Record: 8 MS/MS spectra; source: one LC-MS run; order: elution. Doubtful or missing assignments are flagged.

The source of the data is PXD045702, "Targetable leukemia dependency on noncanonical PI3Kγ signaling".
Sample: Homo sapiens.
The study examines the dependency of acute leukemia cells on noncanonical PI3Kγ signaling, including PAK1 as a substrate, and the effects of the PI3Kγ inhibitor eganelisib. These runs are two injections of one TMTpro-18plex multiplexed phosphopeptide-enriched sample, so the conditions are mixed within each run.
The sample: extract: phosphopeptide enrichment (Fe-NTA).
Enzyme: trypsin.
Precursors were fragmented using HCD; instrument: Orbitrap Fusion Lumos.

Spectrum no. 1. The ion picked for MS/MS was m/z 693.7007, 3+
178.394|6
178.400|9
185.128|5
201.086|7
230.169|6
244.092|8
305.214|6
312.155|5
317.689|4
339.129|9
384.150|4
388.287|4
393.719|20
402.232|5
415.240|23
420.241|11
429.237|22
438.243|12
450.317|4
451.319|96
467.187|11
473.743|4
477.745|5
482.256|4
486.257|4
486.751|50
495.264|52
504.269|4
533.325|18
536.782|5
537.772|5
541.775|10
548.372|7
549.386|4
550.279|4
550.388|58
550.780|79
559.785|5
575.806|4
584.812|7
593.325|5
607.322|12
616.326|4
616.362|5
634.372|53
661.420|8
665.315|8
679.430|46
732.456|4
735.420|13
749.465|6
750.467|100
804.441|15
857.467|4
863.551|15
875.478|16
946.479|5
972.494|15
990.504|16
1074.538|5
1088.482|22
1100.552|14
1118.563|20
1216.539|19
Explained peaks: 451.32 -> y1, 550.39 -> y2, 679.43 -> y3, 750.47 -> y4, 863.55 -> y5, 420.24 -> b1, 533.33 -> b2, 634.37 -> b3, 735.42 -> b4, 1088.48 -> b7, 1216.54 -> b8, 661.42 -> y3-H2O, 732.46 -> y4-H2O, 616.36 -> b3-H2O, 804.44 -> b5-H3PO4, 875.48 -> b6-H3PO4, 990.50 -> b7-H3PO4, 1118.56 -> b8-H3PO4, 185.13 -> int(IA), 201.09 -> int(AE), 244.09 -> int(DQ), 305.21 -> intact tag
Proposed peptide: (+304.21)-DITTS(+79.97)ADQIAEVK(+304.21)
Assignment confidence: 98%

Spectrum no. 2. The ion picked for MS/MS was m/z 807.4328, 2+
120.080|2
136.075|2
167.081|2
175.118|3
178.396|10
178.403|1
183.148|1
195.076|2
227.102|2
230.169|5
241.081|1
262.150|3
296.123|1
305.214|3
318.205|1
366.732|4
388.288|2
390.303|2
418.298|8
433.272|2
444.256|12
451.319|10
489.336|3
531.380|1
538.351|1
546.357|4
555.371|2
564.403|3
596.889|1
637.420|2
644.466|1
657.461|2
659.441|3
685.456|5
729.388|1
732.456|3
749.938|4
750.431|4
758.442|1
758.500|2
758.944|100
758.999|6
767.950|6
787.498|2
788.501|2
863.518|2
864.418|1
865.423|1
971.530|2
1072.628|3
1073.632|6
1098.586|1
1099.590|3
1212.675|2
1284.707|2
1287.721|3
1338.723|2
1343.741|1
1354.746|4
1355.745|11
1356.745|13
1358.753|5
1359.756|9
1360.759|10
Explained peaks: 175.12 -> y1, 262.15 -> y2, 418.30 -> b1, 546.36 -> b2, 659.44 -> b3, 787.50 -> b4, 1072.63 -> b7, 444.26 -> y4-H3PO4, 729.39 -> y7-H3PO4, 1098.59 -> y10-H3PO4, 390.30 -> a1, 758.44 -> precursor-H3PO4^2+, 305.21 -> intact tag
Proposed peptide: (+304.21)-LQLQGLDLS(+79.97)SR
Assignment confidence: 85%

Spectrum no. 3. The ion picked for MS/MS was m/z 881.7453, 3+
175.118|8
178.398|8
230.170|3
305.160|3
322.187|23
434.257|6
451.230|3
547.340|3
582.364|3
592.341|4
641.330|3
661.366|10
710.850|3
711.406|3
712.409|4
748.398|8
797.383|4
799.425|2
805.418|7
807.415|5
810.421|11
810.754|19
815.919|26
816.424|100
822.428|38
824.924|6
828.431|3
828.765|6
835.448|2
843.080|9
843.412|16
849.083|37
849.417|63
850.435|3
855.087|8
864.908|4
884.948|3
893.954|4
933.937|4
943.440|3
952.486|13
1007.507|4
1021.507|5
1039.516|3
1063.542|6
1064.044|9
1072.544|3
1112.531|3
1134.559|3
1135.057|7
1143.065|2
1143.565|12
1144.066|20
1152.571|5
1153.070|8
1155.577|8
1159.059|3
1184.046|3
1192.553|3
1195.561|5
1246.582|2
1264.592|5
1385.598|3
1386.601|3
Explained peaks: 175.12 -> y1, 322.19 -> y2, 451.23 -> y3, 661.37 -> y5, 748.40 -> y6, 805.42 -> y7, 952.49 -> y8, 864.91 -> y14^2+, 434.26 -> b1, 547.34 -> b2, 641.33 -> b8^2+, 305.16 -> y2-NH3, 1021.51 -> y9-H3PO4, 1264.59 -> y11-H3PO4, 710.85 -> y12-H3PO4^2+, 815.92 -> y14-H3PO4^2+, 592.34 -> b8-H3PO4^2+, 797.38 -> b11-H3PO4^2+, 1112.53 -> b17-H3PO4^2+, 849.08 -> precursor-H3PO4^3+, 849.42 -> precursor-H3PO4^3+ isotope
Proposed peptide: (+304.21)-ELSNS(+79.97)PLRENS(+79.97)FGSPLEFR
Assignment confidence: 60%
Lower-ranked matches: (+304.21)-ELS(+79.97)NSPLRENS(+79.97)FGSPLEFR (40%)
These differ only in where the modification sits.

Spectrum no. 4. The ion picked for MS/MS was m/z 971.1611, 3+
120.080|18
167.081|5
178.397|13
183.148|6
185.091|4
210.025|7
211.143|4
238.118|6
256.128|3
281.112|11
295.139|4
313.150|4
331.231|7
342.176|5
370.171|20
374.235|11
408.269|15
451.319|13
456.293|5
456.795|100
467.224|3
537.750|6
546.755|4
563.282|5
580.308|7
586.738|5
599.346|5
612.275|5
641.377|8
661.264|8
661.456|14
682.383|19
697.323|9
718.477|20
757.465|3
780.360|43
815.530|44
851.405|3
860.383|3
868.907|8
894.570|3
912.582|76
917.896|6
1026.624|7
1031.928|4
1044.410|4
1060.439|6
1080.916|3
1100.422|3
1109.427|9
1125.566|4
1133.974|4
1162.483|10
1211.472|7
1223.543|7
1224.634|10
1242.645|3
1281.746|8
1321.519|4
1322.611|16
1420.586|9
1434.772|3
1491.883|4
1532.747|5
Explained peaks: 451.32 -> y1, 661.46 -> y3, 331.23 -> y3^2+, 718.48 -> y4, 815.53 -> y5, 408.27 -> y5^2+, 912.58 -> y6, 456.80 -> y6^2+, 1026.62 -> y7, 1281.75 -> y10, 641.38 -> y10^2+, 1491.88 -> y12, 697.32 -> b3, 1321.52 -> b8, 1420.59 -> b9, 599.35 -> b3-H3PO4, 780.36 -> b4-H3PO4, 1044.41 -> b6-H2O, 1223.54 -> b8-H3PO4, 1322.61 -> b9-H3PO4, 1532.75 -> b11-H3PO4, 167.08 -> int(PS-H2O), 183.15 -> int(PL-CO), 185.09 -> int(PS), 211.14 -> int(PL), 238.12 -> int(PSA-H2O), 256.13 -> int(PSA), 295.14 -> int(PSQ-H2O), 313.15 -> int(PSQ), 370.17 -> int(PSAN), 467.22 -> int(PSANP), 580.31 -> int(PLPSAN)
Proposed peptide: (+304.21)-S(+79.97)PQT(+79.97)PSQMVPLPSANPPGPLK(+304.21)
Assignment confidence: 98%

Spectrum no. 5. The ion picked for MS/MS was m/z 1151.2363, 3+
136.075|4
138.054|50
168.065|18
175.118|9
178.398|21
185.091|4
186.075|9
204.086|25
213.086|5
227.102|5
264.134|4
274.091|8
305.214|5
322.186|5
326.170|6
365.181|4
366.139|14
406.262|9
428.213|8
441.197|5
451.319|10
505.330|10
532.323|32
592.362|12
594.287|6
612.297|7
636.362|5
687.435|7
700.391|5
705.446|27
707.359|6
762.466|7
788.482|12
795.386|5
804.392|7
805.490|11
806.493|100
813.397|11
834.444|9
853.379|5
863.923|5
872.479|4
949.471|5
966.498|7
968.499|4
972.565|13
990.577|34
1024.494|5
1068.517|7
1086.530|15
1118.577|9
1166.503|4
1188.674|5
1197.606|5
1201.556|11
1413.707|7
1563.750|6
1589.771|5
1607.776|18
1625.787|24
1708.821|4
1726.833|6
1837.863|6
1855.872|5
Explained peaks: 175.12 -> y1, 322.19 -> y2, 532.32 -> y4, 834.44 -> y7, 949.47 -> y8, 1086.53 -> y9, 1201.56 -> y10, 1413.71 -> y12, 707.36 -> y12^2+, 1625.79 -> y14, 813.40 -> y14^2+, 1726.83 -> y15, 863.92 -> y15^2+, 1855.87 -> y16, 406.26 -> b1, 505.33 -> b2, 592.36 -> b3, 705.45 -> b4, 806.49 -> b5, 990.58 -> b7, 1188.67 -> b9, 1068.52 -> y9-H2O, 1607.78 -> y14-H2O, 804.39 -> y14-H2O^2+, 1837.86 -> y16-H2O, 687.44 -> b4-H2O, 788.48 -> b5-H2O, 972.57 -> b7-H2O, 1708.82 -> b13-NH3, 1118.58 -> precursor-H3PO4^3+, 185.09 -> int(PS), 213.09 -> int(PD), 326.17 -> int(PDL), 305.21 -> intact tag
Proposed peptide: (+304.21)-TVSLTPSPTT(+79.97)QVETPDLVDHDNTSPLFR
Assignment confidence: 90%
Lower-ranked matches: (+304.21)-TVSLTPSPT(+79.97)TQVETPDLVDHDNTSPLFR (5%)
These differ only in where the modification sits.

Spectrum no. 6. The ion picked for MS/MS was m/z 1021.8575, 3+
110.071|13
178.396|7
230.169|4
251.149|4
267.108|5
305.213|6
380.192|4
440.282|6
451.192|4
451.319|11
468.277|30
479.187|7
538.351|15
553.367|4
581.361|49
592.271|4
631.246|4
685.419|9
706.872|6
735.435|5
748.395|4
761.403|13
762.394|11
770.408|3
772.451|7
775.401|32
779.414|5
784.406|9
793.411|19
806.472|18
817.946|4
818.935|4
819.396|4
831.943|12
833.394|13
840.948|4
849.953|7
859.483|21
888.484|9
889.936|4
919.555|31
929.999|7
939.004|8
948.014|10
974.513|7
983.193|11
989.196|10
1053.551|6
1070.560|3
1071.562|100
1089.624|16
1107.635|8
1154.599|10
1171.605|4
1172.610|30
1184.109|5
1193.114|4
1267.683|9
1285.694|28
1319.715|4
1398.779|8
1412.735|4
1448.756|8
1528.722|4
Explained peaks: 451.32 -> y1, 538.35 -> y2, 685.42 -> y3, 772.45 -> y4, 859.48 -> y5, 974.51 -> y6, 1071.56 -> y7, 1172.61 -> y8, 1285.69 -> y9, 1398.78 -> y10, 468.28 -> b1, 581.36 -> b2, 735.44 -> b4, 806.47 -> b5, 919.56 -> b6, 1528.72 -> b11, 833.39 -> b12^2+, 889.94 -> b13^2+, 1053.55 -> y7-H2O, 1154.60 -> y8-H2O, 1267.68 -> y9-H2O, 1193.11 -> y20-H3PO4^2+, 1089.62 -> b8-H3PO4, 784.41 -> b12-H3PO4^2+, 840.95 -> b13-H3PO4^2+, 948.01 -> b15-H3PO4^2+, 440.28 -> a1, 553.37 -> a2, 989.20 -> precursor-H3PO4^3+, 251.15 -> int(HI), 267.11 -> int(EH), 380.19 -> int(EHI), 479.19 -> int(ITS(+79.97)P), 592.27 -> int(PDEHI), 110.07 -> immonium H, 305.21 -> intact tag
Proposed peptide: (+304.21)-YLPGAITS(+79.97)PDEHILTPDSSFSK(+304.21)
Assignment confidence: 90%
Lower-ranked matches: (+304.21)-YLPGAIT(+79.97)SPDEHILTPDSSFSK(+304.21) (10%)
These differ only in where the modification sits.

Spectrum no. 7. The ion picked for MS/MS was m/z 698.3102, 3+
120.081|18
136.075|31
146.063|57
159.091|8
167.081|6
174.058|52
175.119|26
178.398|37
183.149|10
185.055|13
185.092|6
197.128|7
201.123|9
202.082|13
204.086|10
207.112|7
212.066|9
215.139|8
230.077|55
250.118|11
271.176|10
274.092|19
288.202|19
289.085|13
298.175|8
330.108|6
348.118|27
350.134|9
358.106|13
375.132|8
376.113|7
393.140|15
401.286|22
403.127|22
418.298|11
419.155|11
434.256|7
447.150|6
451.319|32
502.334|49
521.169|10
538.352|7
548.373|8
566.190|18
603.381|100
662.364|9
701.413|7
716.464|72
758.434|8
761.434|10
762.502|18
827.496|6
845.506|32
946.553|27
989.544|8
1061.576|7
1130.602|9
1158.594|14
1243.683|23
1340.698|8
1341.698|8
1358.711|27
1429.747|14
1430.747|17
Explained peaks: 175.12 -> y1, 288.20 -> y2, 401.29 -> y3, 502.33 -> y4, 603.38 -> y5, 716.46 -> y6, 845.51 -> y7, 946.55 -> y8, 1061.58 -> y9, 174.06 -> b1, 289.09 -> b2, 403.13 -> b3, 566.19 -> b4, 271.18 -> y2-NH3, 827.50 -> y7-H2O, 1130.60 -> y10-H3PO4, 1243.68 -> y11-H3PO4, 1358.71 -> y12-H3PO4, 1429.75 -> y13-H3PO4, 146.06 -> a1, 375.13 -> a3, 197.13 -> int(LT-H2O), 202.08 -> int(DN-CO), 215.14 -> int(LT), 230.08 -> int(DN), 350.13 -> int(YAD), 393.14 -> int(DNY), 136.08 -> immonium Y, 1430.75 -> y13-H3PO4 isotope
Proposed peptide: (+42.01)-MDNYADLS(+79.97)DTELTTLLR
Assignment confidence: 99%

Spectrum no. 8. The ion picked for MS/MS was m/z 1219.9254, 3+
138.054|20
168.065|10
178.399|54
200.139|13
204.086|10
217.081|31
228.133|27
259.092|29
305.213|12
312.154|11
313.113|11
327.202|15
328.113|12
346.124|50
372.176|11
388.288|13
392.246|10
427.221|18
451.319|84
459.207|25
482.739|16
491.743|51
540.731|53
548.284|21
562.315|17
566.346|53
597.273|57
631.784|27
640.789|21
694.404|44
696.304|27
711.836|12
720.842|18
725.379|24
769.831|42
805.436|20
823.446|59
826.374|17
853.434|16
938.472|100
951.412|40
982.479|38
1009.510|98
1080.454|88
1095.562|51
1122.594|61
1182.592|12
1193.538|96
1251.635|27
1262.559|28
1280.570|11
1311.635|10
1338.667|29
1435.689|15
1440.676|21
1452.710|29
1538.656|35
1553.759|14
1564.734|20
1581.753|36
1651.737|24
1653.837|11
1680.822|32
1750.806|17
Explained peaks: 451.32 -> y1, 566.35 -> y2, 694.40 -> y3, 823.45 -> y4, 938.47 -> y5, 1009.51 -> y6, 1122.59 -> y7, 1251.64 -> y8, 1338.67 -> y9, 1452.71 -> y10, 1581.75 -> y11, 1680.82 -> y12, 392.25 -> b1, 951.41 -> b5, 1080.45 -> b6, 1193.54 -> b7, 1280.57 -> b8, 1538.66 -> b10, 1651.74 -> b11, 1750.81 -> b12, 805.44 -> y4-H2O, 1435.69 -> y10-NH3, 1564.73 -> y11-NH3, 562.32 -> b3-H3PO4, 725.38 -> b4-H3PO4, 853.43 -> b5-H3PO4, 982.48 -> b6-H3PO4, 1095.56 -> b7-H3PO4, 1182.59 -> b8-H3PO4, 1262.56 -> b8-H2O, 1311.64 -> b9-H3PO4, 1440.68 -> b10-H3PO4, 1553.76 -> b11-H3PO4, 200.14 -> int(VQ-CO), 217.08 -> int(SE), 228.13 -> int(VQ), 259.09 -> int(EE), 327.20 -> int(VQV), 328.11 -> int(SEE-H2O), 346.12 -> int(SEE), 372.18 -> int(EEL), 459.21 -> int(ELSE), 305.21 -> intact tag
Proposed peptide: (+304.21)-STS(+79.97)YQELSEELVQVVENSELADEQDK(+304.21)
Assignment confidence: 50%
Lower-ranked matches: (+304.21)-S(+79.97)TSYQELSEELVQVVENSELADEQDK(+304.21) (30%); (+304.21)-ST(+79.97)SYQELSEELVQVVENSELADEQDK(+304.21) (15%)
These differ only in where the modification sits.